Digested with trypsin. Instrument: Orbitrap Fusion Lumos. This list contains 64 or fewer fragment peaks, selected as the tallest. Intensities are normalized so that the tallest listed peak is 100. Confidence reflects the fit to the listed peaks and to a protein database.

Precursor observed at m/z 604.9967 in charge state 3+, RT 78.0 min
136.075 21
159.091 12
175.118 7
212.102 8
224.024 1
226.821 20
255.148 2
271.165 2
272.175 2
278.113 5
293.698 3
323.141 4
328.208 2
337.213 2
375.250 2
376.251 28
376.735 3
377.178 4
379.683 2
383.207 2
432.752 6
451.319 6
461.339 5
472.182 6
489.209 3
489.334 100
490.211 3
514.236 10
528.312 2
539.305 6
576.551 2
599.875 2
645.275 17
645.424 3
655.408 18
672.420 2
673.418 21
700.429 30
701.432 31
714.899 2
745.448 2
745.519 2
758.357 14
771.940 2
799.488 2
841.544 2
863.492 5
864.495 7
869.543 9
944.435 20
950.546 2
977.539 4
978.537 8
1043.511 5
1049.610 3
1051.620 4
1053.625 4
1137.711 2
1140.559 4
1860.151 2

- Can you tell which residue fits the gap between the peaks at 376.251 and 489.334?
  Spacing 113.083 -> leucine or isoleucine (L/I), residue mass 113.084.

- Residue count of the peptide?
  It has 13 residues.

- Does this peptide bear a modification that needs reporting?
  Yes. The peptide carries the following: a TMTpro tag on the N-terminus.

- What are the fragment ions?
  * 159.09 = immonium W
* 175.12 = y1
* 323.14 = y5 2+
* 376.25 = b1
* 377.18 = y3
* 379.68 = y6 2+
* 383.21 = int. PVW
* 461.34 = a2
* 489.33 = b2
* 514.24 = y4
* 645.28 = y5
* 645.42 = a4
* 655.41 = b4-H2O
* 673.42 = b4
* 758.36 = y6
* 841.54 = a6
* 869.54 = b6
* 944.44 = y7
* 1043.51 = y8
* 1140.56 = y9

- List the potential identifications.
  1) [+304.2071]-AIPSPVWLMHSDR: almost certain

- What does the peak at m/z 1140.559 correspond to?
  It is y9 at m/z 1140.559: the last 9 residues (PVWLMHSDR), charge 1+.